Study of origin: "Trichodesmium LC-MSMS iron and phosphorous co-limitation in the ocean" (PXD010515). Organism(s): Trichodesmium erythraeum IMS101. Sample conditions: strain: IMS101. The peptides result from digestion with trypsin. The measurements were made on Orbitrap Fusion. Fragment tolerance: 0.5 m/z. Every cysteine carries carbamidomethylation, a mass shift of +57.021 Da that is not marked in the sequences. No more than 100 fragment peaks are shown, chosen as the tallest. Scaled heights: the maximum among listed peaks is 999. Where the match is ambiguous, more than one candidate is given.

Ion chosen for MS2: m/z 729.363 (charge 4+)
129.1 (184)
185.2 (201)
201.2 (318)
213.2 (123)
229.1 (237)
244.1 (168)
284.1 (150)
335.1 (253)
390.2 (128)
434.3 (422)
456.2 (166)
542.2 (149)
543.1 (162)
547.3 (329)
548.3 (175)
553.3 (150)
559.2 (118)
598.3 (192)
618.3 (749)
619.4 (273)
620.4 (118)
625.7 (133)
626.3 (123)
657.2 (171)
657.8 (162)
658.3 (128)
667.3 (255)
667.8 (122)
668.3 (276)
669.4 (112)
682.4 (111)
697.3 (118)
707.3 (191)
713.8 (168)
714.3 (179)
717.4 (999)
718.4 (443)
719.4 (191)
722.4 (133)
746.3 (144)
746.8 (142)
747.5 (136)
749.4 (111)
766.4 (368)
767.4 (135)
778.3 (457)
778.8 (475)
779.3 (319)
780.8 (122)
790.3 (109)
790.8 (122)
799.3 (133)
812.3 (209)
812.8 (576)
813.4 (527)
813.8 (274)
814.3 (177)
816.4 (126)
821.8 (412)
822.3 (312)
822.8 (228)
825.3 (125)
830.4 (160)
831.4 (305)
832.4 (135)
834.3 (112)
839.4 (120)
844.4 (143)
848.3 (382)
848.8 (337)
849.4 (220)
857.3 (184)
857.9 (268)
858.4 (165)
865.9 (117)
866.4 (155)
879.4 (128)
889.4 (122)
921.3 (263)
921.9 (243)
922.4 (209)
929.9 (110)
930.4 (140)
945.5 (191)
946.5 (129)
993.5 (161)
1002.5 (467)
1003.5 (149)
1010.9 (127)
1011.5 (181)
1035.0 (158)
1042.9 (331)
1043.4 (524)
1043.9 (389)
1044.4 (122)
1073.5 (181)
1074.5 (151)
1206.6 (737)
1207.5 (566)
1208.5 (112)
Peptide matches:
  LVEM[Oxidation]HADSREEIESAQAGDIVAIVGMK, 0.99
Modified residues: oxidation on M4 | Observed mass: 2913.423 Da | Order not shown by the fragments: L1-V2, E3-H5, S8-E10, E11-I12, G25-K27
Peak labels: y7 (717.4) | y6 (618.3) | b19 2+ (1043.4) | b13 2+ (778.8) | y10 (1002.5) | y7 M+1 (718.4) | y4 (434.3) | b14 2+ (821.8) | b15-H2O 2+ (848.3) | b21 3+ (766.4) | y5 (547.3) | y6 M+1 (619.4) | y3 (335.1) | b7 (812.3) | a2 (185.2) | a5 (598.3) | y9 (945.5) | y1-H2O (129.1) | b15 2+ (857.3) | y11 (1073.5) | b12 2+ (713.8) | y8 (830.4) | y11 M+1 (1074.5) | y10 M+1 (1003.5) | y9 M+1 (946.5) | b5 (626.3) | b2 (213.2) | b6 (697.3) | y17 2+ (865.9)